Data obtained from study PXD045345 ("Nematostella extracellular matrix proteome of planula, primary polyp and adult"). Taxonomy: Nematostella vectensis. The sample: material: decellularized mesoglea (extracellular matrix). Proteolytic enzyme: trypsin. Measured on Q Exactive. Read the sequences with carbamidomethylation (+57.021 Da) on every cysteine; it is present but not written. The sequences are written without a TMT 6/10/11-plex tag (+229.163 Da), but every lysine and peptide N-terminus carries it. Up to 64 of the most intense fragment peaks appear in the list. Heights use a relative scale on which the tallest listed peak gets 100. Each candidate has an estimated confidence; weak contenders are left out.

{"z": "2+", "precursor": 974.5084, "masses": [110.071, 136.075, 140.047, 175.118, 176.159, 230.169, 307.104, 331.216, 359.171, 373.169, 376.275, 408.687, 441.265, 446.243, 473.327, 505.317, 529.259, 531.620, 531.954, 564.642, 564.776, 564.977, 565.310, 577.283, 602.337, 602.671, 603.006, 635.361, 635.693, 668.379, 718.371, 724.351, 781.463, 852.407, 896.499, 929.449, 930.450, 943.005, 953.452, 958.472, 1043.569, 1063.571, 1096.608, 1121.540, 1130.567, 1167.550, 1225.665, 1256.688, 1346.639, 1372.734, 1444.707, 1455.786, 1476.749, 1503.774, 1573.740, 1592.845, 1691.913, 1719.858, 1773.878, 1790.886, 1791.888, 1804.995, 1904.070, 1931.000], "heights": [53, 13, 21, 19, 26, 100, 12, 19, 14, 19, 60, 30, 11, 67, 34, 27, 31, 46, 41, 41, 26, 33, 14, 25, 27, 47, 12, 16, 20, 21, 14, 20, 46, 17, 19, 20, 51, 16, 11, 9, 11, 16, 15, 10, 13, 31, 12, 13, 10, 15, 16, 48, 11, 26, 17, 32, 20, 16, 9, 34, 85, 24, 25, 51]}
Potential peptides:
- TDMFQTVDLYEK (confidence 99%)
Modifications: only the fixed ones
Chemical formula: C82[13C]8H140N16[15N]2O27S
Error: -2.2 ppm
Cleavages seen: 10 of 11
Source protein: Transgelin (NEMVEDRAFT_v1g161196, A7RPC0)
Organism: Nematostella vectensis
Stretches of unproven order: V7-D8
Peaks accounted for: {"y1": 376.275, "y2": 505.317, "y3": 668.379, "y4": 781.463, "y7": 1096.608, "b1": 331.216, "b2": 446.243, "b3": 577.283, "b4": 724.351, "b5": 852.407, "b6": 953.452, "b8": 1167.550, "immonium Y": 136.075, "intact tag": 230.169}